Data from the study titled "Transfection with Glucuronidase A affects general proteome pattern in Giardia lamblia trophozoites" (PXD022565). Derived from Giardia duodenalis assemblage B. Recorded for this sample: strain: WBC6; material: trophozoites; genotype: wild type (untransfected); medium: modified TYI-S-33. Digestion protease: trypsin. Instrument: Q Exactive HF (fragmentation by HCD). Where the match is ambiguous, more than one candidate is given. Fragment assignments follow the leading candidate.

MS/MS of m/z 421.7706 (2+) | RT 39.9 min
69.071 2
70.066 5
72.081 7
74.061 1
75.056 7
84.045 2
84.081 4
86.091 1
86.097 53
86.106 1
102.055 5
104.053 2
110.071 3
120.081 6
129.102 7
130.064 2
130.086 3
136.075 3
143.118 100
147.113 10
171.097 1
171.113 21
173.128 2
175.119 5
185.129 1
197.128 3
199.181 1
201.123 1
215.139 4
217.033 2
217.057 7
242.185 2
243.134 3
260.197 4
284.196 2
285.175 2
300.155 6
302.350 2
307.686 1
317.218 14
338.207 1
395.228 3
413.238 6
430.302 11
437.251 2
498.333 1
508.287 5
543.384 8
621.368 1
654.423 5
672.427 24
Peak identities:
* 147.113 = y1
* 260.197 = y2
* 317.218 = y3
* 430.302 = y4
* 543.384 = y5
* 672.427 = y6
* 171.113 = b2
* 300.155 = b3
* 413.238 = b4
* 129.102 = y1-H2O
* 130.086 = y1-NH3
* 242.185 = y2-H2O
* 654.423 = y6-H2O
* 395.228 = b4-H2O
* 143.118 = a2
* 215.139 = IE-CO internal
* 243.134 = IE internal
* 284.196 = ILG internal
* 84.045 = immonium E-H2O
* 84.081 = immonium K-NH3
* 86.097 = immonium L/I
* 102.055 = immonium E
Proposed sequence: GIEILGLK, 0.99
Chemical formula: C39H71N9O11
Calculated mass: 841.5273 Da
Precursor error: -0.8 ppm
Explained intensity: 79%
Cleavages seen: 6 of 7
Precursor neutral mass: 841.527 Da
Order not shown by the fragments: G1-I2